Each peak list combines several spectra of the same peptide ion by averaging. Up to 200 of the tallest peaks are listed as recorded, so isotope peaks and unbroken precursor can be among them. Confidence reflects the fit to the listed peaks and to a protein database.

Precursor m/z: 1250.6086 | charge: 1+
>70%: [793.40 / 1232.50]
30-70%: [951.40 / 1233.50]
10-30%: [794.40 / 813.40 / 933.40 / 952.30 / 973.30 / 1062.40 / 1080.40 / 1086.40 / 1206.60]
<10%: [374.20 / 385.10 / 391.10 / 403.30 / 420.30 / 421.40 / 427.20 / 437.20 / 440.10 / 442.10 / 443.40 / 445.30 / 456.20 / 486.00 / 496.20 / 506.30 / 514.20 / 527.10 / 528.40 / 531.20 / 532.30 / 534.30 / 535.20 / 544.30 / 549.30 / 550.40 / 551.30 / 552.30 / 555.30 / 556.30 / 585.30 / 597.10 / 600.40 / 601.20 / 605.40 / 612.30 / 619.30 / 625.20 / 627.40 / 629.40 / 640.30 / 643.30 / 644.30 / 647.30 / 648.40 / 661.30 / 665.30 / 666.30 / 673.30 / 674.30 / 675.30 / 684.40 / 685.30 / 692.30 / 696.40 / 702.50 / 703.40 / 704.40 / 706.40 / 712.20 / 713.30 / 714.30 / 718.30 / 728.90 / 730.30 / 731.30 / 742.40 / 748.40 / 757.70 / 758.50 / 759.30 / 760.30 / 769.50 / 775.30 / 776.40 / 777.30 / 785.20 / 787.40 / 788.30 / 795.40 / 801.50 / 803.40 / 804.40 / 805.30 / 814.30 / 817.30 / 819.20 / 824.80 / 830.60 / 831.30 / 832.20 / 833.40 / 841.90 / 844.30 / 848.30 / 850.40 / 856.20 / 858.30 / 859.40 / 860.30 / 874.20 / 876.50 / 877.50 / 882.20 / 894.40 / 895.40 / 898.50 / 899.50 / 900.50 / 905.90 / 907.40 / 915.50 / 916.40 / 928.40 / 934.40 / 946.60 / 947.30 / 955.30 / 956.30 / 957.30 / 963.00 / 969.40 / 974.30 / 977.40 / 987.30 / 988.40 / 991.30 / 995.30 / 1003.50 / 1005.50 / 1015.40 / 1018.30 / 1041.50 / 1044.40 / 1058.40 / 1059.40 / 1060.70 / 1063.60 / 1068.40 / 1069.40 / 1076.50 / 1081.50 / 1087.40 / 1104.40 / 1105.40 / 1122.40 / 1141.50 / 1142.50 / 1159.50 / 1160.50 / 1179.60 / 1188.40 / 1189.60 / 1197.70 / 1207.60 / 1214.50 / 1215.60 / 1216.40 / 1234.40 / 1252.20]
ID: AVEGTPFEC[Carbamidomethyl]LK
Match confidence: 0.99
Next best: n/a
Share of listed intensity explained: 53% | Backbone bonds with an ion: 5 of 10 | From protein: Large ribosomal subunit protein uL10 (rplJ, P0A7J3) | Protein positions: 63-73
Fragment matches: y3 = 420.30, y4 = 549.30, y6 = 793.40, y8 = 951.40, y9 = 1080.40, y6-H2O = 775.30, y8-H2O = 933.40, y9-H2O = 1062.40, b8-H2O = 813.40, b9-H2O = 973.30, b10-H2O = 1086.40, precursor-H2O = 1232.50, y3 M+1 = 421.40, y4 M+1 = 550.40, y6-H2O M+1 = 776.40, y6 M+1 = 794.40, b8-H2O M+1 = 814.30, y8-H2O M+1 = 934.40, y8 M+1 = 952.30, b9-H2O M+1 = 974.30, y9-H2O M+1 = 1063.60, y9 M+1 = 1081.50, b10-H2O M+1 = 1087.40

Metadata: The sample derives from Escherichia coli. For these spectra the fragmentation method was CID. Expect fragment mass errors of up to 0.5 m/z.